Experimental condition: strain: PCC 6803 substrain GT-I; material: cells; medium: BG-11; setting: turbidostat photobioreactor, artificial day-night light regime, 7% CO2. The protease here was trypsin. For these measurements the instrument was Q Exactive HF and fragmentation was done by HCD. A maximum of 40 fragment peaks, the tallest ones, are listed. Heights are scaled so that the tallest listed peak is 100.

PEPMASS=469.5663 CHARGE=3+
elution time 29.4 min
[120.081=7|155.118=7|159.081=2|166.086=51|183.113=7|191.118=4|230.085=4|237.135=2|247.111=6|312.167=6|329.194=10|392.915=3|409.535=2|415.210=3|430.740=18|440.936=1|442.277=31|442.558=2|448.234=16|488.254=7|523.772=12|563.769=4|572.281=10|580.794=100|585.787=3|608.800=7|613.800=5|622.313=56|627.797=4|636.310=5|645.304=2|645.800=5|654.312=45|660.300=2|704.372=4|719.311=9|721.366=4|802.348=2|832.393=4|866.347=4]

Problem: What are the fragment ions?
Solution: y3 329.194; y4 442.277; y6 704.372; y7++ 430.740; y8++ 488.254; y9++ 523.772; y10++ 580.794; y11++ 654.312; b2 247.111; y3-NH3 312.167; y10-NH3++ 572.281; y11-CH4SO++ 622.313; y11-H2O++ 645.304; y11-NH3++ 645.800; b2-CH4SO 183.113; precursor-CH4SO+++ 448.234; imm F 120.081

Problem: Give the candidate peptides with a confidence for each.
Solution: VM[Oxidation]NADRFDLPRG (99%)

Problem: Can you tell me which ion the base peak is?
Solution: You are looking at y10++ at m/z 580.794, which corresponds to the last 10 residues (NADRFDLPRG), charge 2+.

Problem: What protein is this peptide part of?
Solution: Catalase-peroxidase (katG, P73911), residues 743 to 754.

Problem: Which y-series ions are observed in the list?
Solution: y3, y4, y6, y7, y8, y9, y10 and y11.

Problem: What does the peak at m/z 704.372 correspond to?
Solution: You are looking at y6 at m/z 704.372, which corresponds to the last 6 residues (FDLPRG), charge 1+.